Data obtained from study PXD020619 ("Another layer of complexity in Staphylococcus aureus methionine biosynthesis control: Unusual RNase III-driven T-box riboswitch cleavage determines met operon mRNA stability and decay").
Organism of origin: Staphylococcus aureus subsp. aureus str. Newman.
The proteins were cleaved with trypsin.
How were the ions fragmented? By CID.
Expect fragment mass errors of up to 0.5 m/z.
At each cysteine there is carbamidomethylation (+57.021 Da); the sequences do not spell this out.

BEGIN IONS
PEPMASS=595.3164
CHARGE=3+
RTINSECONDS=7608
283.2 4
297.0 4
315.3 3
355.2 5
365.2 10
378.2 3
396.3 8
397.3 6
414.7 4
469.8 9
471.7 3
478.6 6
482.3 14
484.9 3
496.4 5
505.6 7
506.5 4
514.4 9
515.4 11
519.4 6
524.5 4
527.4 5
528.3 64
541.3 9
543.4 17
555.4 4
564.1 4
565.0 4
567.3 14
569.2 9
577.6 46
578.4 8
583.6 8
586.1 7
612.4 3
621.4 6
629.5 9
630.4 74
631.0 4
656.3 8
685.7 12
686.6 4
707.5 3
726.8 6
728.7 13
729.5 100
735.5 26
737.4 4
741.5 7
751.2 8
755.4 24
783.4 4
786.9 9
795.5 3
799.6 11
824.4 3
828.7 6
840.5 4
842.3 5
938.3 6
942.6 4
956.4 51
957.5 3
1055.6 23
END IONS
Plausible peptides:
1. VSQPEDVSNVVSFLAGK[Label:13C(6)15N(2)]: 99%
Modified residues: a heavy SILAC label on K17 | Monoisotopic mass: 1782.9243 Da | Intensity explained: 71% | Cleavages seen: 13 of 16 | Organism: Staphylococcus aureus | Precursor neutral mass: 1782.927 Da | Stretches of unproven order: V1-S2, P4-E5, G16-K17
Peaks accounted for:
- 283.2: y3
- 396.3: y4
- 543.4: y5
- 630.4: y6
- 729.5: y7
- 365.2: y7(2+)
- 942.6: y9
- 515.4: y10(2+)
- 565.0: y11(2+)
- 735.5: y14(2+)
- 799.6: y15(2+)
- 541.3: b5
- 656.3: b6
- 755.4: b7
- 842.3: b8
- 956.4: b9
- 1055.6: b10
- 528.3: b10(2+)
- 577.6: b11(2+)
- 621.4: b12(2+)
- 786.9: b15(2+)
- 737.4: b7-18
- 824.4: b8-18
- 469.8: b9-18(2+)
- 685.7: b13-18(2+)
- 957.5: b9 13C